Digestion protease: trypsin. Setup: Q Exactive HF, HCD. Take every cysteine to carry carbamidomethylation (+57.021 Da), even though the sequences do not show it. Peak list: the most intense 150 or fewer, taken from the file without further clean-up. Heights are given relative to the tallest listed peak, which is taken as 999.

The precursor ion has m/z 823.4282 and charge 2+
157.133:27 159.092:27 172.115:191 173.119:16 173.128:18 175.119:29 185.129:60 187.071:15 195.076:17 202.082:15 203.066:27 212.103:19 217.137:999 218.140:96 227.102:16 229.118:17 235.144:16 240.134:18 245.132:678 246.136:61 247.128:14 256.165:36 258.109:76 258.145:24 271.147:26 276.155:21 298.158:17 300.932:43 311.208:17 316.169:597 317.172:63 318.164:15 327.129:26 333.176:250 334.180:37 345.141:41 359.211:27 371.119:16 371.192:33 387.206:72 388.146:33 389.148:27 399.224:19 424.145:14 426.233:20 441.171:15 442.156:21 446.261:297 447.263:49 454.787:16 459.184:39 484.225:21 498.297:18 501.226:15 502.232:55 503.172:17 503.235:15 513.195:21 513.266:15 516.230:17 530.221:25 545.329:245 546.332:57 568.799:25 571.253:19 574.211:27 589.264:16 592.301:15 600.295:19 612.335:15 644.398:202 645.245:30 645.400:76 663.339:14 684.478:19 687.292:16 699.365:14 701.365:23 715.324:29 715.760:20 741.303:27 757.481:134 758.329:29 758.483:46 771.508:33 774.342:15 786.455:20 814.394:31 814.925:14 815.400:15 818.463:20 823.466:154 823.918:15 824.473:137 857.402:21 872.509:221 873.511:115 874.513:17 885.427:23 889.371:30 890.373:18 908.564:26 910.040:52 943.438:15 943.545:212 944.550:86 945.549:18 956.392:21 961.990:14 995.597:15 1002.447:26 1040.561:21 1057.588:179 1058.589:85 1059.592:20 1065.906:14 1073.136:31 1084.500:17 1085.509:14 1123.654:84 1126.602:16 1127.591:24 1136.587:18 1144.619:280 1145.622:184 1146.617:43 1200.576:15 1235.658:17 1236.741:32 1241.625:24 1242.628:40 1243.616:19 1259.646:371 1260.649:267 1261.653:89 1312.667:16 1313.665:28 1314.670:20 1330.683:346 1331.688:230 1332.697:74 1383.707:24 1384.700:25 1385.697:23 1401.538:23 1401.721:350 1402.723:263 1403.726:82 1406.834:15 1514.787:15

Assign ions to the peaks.
y2 276.155
y3 333.176
y4 446.261
y5 545.329
y6 644.398
y7 757.481
y8 872.509
y9 943.545
y10 1057.588
y11 1144.619
y12 1259.646
y13 1330.683
y14 1401.721
y14 2+ 701.365
b2 245.132
b3 316.169
b4 387.206
b5 502.232
b6 589.264
b8 774.342
b9 889.371
b10 1002.447
b13 1313.665
y2-H2O 258.145
y10-NH3 1040.561
y11-H2O 1126.602
y11-NH3 1127.591
y12-H2O 1241.625
y12-NH3 1242.628
y13-H2O 1312.667
y14-H2O 1383.707
y14-NH3 1384.700
b3-H2O 298.158
b5-H2O 484.225
b6-H2O 571.253
b11-NH3 1084.500
a2 217.137
a4 359.211
internal LA-CO 157.133
internal LA 185.129
internal AD 187.071
internal SN 202.082
internal DS 203.066
internal DI 229.118
internal LAA 256.165
internal AAD 258.109
internal AADS 345.141
internal LAAD 371.192
internal ADSN 388.146
internal ADIV 399.224
a2 13C 218.140
b2 13C 246.136
b3 13C 317.172
y3 13C 334.180
y4 13C 447.263
b5 13C 503.235
y5 13C 546.332
y6 13C 645.400
y7 13C 758.483
y8 13C 873.511
y8 13C2 874.513
b9 13C 890.373
y9 13C 944.550
y9 13C2 945.549
y10 13C 1058.589
y10 13C2 1059.592
b11-NH3 13C 1085.509
y11 13C 1145.622
y11 13C2 1146.617
y12 13C 1260.649
y12 13C2 1261.653
b13 13C 1314.670
y13 13C 1331.688
y13 13C2 1332.697
y14-NH3 13C 1385.697
y14 13C 1402.723
y14 13C2 1403.726

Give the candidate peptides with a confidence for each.
MLAADSNADIVVLGEK
Conf.: 0.99

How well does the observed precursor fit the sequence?
The theoretical value, m/z 823.4269, yields a relative error of +1.6 ppm.

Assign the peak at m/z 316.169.
The peak at m/z 316.169 comes from b3, that is, the first 3 residues (MLA), charge 1+.

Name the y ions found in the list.
y2, y3, y4, y5, y6, y7, y8, y9, y10, y11, y12, y13 and y14.

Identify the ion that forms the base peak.
The signal at m/z 217.137 is annotated a2: the first 2 residues (ML), charge 1+, minus CO.